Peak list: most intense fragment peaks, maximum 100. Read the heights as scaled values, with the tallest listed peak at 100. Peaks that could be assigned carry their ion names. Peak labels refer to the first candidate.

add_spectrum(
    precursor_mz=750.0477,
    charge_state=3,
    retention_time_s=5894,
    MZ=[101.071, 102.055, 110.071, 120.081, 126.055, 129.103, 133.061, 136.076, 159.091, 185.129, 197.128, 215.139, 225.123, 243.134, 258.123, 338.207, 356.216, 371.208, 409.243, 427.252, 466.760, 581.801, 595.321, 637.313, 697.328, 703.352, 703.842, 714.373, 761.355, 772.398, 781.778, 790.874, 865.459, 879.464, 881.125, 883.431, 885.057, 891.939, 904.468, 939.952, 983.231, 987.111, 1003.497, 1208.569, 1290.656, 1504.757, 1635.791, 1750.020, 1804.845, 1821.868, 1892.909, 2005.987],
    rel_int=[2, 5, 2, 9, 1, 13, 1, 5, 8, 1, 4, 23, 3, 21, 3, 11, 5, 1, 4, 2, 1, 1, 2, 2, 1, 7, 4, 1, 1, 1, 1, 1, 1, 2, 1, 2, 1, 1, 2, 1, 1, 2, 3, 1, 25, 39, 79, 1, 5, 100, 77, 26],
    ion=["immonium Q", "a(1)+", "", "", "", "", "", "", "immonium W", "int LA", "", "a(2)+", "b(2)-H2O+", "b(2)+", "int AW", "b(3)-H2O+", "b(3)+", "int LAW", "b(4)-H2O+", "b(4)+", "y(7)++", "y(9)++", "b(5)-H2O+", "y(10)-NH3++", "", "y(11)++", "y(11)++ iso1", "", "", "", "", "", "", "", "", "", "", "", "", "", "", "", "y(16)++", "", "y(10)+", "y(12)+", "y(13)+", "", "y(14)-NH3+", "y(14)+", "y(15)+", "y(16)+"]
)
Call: ELLAWMVDQTELC[Carbamidomethyl]RLRSQ
Estimated probability: 99%
Lower-ranked matches: none in contention
Modified residues: carbamidomethylation on C13
Molecular formula: C96H158N28O30S2
Explained intensity: 89%
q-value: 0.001
Protein match: Gastric inhibitory polypeptide (Gip, P48756)
Location: 127-144
Measured neutral mass: 2247.121 Da
Order not fixed by the main ion series: E1-L2, T10-E11, L12-Q18

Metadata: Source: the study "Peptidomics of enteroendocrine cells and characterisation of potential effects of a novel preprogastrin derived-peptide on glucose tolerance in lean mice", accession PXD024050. Taxonomy: Mus musculus. Undigested sample; no protease applied. Acquisition instrument: Q Exactive.